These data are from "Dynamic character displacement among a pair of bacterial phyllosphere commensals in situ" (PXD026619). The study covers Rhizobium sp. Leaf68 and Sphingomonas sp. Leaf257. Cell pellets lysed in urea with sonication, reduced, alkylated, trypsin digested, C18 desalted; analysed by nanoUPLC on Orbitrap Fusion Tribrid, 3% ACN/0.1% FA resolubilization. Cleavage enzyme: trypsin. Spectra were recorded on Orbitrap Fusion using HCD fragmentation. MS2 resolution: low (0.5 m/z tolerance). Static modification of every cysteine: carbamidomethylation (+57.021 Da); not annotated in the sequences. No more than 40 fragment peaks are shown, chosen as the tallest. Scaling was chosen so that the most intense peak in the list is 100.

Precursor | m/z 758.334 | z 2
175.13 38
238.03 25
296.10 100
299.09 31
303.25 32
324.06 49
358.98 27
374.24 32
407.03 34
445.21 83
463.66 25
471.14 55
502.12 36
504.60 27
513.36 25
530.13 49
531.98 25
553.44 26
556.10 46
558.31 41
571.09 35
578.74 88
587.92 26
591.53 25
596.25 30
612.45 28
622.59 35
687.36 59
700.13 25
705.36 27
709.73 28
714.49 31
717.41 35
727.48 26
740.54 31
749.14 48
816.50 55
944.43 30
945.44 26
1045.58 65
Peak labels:
ion	m/z
y1 +R	175.13
y2 +Q	303.25
y3 +A	374.24
y4 +A	445.21
y5 +I	558.31
y6 +E	687.36
y7 +E	816.50
y8 +Q	944.43
y9 +T	1045.58
b2 +CY	324.06
b3 +M[Oxidation]	471.14
b5 +TQ	700.13
y10-H2O(2+)	587.92
a2	296.10
precursor-H2O(2+)	749.14
Peptide call: CYM[Oxidation]TQEEIAAQR
Chance of being right: 99%
Modifications: oxidation on M3
Bonds covered: 10 of 11
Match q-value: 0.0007
Residues whose order the peaks leave open: C1-Y2